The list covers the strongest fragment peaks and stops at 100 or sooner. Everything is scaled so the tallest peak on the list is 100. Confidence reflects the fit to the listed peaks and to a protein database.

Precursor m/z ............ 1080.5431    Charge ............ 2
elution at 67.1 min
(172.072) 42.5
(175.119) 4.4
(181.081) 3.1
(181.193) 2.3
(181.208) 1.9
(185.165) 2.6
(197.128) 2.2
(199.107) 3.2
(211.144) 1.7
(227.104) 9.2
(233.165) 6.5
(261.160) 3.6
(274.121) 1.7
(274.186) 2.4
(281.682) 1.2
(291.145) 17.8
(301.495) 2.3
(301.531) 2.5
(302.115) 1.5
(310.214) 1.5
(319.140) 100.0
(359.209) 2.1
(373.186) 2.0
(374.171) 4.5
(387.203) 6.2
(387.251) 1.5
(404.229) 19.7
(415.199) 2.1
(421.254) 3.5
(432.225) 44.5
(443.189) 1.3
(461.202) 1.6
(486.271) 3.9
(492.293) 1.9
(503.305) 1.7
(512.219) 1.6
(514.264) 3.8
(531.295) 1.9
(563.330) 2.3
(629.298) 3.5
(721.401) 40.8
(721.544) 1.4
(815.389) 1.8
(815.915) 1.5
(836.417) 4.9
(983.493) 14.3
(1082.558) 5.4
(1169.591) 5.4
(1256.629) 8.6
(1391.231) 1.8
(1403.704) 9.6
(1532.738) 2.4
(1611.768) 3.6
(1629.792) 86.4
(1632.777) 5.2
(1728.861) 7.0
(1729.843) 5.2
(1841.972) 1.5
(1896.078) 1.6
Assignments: 175.12 [y1 +R] | 274.19 [y2 +V] | 421.25 [y3 +F] | 492.29 [y4 +A] | 563.33 [y5 +A] | 721.40 [y7 +GT] | 983.49 [y9 +FD] | 1082.56 [y10 +V] | 1169.59 [y11 +S] | 1256.63 [y12 +S] | 1403.70 [y13 +F] | 1532.74 [y14 +E] | 1629.79 [y15 +P] | 1728.86 [y16 +V] | 172.07 [b2 +[Carbamidomethyl]-GG] | 319.14 [b3 +F] | 432.23 [b4 +I] | 531.30 [b5 +V] | 404.23 [y3-NH3] | 1611.77 [y15-H2O] | 291.15 [a3] | 197.13 [internal VP] | 199.11 [internal PE-CO] | 227.10 [internal PE] | 233.17 [internal FI-CO] | 261.16 [internal FI] | 310.21 [internal IVP] | 374.17 [internal PEF] | 461.20 [internal PEFS]
Top candidate: [Carbamidomethyl]-GGFIVPEFSSVFDGTAAFVR (leaning, 70%) or something else (doubtful, 30%)

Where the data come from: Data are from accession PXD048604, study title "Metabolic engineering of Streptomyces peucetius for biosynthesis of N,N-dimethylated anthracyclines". organism=Streptomyces peucetius subsp. caesius. The proteins had been digested by trypsin. Setup: Q Exactive HF, HCD.